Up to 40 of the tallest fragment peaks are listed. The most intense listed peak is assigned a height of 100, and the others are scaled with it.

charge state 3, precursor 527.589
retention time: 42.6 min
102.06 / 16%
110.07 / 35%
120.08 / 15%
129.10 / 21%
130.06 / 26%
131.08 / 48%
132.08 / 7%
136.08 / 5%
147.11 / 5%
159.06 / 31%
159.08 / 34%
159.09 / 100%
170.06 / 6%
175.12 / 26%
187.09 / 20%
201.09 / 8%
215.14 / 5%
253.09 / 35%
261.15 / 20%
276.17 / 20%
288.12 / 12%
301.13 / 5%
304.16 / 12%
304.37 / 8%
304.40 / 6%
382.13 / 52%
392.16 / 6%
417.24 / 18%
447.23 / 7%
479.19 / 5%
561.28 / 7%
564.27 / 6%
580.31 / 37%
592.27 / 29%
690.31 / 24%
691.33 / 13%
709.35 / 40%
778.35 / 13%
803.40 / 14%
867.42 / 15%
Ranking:
* DHEPLWIENWNK | 0.99
Modified residues: none; Chemical formula: C73H101N19O21; Theoretical neutral mass: 1579.7419 Da; Matched intensity: 55%; Cleavages seen: 10 of 11; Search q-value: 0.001; Protein match: NADH dehydrogenase [ubiquinone] 1 beta subcomplex subunit 3 (PCOR1329_LOCUS58887, A0ABN9VNU8); Location: 29-40; Order not fixed by the main ion series: D1-H2
Annotation: 147.11 = y1+; 261.15 = y2+; 131.08 = y2++; 447.23 = y3+; 561.28 = y4+; 690.31 = y5+; 803.40 = y6+; 253.09 = b2+; 382.13 = b3+; 479.19 = b4+; 592.27 = b5+; 778.35 = b6+; 129.10 = y1-H2O+; 564.27 = a5+; 301.13 = internal NW; 102.06 = immonium E; 110.07 = immonium H; 159.09 = immonium W

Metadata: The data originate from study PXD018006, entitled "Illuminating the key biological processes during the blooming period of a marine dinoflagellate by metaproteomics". The sample was taken from Prorocentrum donghaiense. Sample conditions: material: cells (field phytoplankton); setting: coastal sea, dinoflagellate bloom area; extract: tryptic peptides, high-pH reversed-phase fraction. The protease here was trypsin. The peptide ions were fragmented by HCD; the mass spectrometer was Q Exactive HF.